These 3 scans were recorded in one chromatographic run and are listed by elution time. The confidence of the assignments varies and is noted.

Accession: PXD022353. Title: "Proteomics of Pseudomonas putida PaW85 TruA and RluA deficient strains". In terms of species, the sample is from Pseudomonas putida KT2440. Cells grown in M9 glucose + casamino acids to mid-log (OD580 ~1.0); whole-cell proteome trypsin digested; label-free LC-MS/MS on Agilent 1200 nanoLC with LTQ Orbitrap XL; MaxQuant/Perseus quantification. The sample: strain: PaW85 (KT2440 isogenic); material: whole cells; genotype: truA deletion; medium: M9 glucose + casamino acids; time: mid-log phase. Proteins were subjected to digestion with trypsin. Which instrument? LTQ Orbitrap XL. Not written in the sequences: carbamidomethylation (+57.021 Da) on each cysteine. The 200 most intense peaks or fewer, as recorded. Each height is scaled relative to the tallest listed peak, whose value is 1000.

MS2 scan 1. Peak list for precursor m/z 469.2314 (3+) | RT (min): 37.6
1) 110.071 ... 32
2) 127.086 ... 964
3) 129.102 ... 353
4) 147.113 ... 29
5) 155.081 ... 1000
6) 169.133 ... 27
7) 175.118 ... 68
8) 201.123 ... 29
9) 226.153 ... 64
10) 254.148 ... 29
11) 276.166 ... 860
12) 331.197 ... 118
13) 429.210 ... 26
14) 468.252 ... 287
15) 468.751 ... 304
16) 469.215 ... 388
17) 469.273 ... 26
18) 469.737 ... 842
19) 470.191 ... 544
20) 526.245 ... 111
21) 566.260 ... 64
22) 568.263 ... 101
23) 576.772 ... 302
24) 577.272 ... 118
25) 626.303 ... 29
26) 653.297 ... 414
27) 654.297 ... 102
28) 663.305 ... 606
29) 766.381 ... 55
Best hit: GPVTGNNISHAN[Ammonia-loss]NK
Estimated confidence: 0.35
Runners-up: GPVTGNNISHANN[Ammonia-loss]K (confidence 0.35)
Fragment ions (top candidate): y1 147.113; y4 429.210; y5 566.260; y6 653.297; y7 766.381; y10 2+ 526.245; y11 2+ 576.772; y12 2+ 626.303; b2 155.081; b3 254.148; y1-H2O 129.102; y11-NH3 2+ 568.263; a2 127.086; a3 226.153; internal VT 201.123; imm(H) 110.071; y11 2+ M+1 577.272; y6 M+1 654.297

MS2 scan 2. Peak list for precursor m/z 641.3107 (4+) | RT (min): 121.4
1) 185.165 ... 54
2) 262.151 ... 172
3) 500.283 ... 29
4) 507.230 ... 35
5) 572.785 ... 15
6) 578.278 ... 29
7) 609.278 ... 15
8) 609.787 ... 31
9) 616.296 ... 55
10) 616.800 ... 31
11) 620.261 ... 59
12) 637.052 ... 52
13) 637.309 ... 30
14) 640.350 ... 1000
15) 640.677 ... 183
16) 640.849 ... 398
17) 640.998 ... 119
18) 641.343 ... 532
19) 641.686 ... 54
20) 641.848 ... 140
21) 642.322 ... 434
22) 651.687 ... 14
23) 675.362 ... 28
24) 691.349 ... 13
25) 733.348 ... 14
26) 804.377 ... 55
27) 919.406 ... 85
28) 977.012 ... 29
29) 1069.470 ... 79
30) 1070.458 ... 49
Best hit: WSHYRVEGMALPSKDALNEDSR at M+1
Estimated confidence: 0.90
Chemical formula: C110H169N33O36S; Backbone bonds with an ion: 9 of 21; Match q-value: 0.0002; From protein: Uncharacterized protein (PP_1828, Q88LU9); Protein's organism: Pseudomonas putida
Fragment ions: y2 262.151; y5 620.261; y6 733.348; y7 804.377; y8 919.406; y11 2+ 616.296; y16 3+ 578.278; y20 4+ 572.785; b10 2+ 609.278; y11 2+ M+1 616.800

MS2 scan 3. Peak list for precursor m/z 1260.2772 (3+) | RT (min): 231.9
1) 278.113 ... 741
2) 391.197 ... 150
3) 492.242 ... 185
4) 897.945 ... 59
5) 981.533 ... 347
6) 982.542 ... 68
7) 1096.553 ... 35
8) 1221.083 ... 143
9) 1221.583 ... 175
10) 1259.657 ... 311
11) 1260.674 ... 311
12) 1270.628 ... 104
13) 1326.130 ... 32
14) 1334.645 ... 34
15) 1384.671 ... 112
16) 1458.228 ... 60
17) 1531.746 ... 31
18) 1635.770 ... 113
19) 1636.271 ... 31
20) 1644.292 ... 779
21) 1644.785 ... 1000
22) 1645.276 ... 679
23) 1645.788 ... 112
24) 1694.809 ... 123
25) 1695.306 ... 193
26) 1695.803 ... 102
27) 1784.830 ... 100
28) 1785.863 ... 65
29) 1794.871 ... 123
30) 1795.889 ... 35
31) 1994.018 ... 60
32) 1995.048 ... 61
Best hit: YNITPEFFVQVGAFEQNPSNLETGN[Deamidated]GFKLSGSGTK
Estimated confidence: 0.85
Chemical formula: C170H252N42O56; Error: -1.7 ppm; Backbone bonds with an ion: 9 of 34; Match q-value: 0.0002; From protein: Carbohydrate-selective porin (oprB-I, Q88P34); Protein's organism: Pseudomonas putida
Fragment ions: y10 981.533; y11 1096.553; y18 1794.871; y18 2+ 897.945; y24 2+ 1221.083; y25 2+ 1270.628; y26 2+ 1334.645; y31 2+ 1644.292; y32 2+ 1694.809; b2 278.113; b3 391.197; b4 492.242; y26-NH3 2+ 1326.130; y31-NH3 2+ 1635.770; y10 M+1 982.542; y24 2+ M+1 1221.583; y31-NH3 2+ M+1 1636.271; y31 2+ M+1 1644.785; y31 2+ M+2 1645.276; y31 2+ M+3 1645.788; y32 2+ M+1 1695.306; y32 2+ M+2 1695.803; y18 M+1 1795.889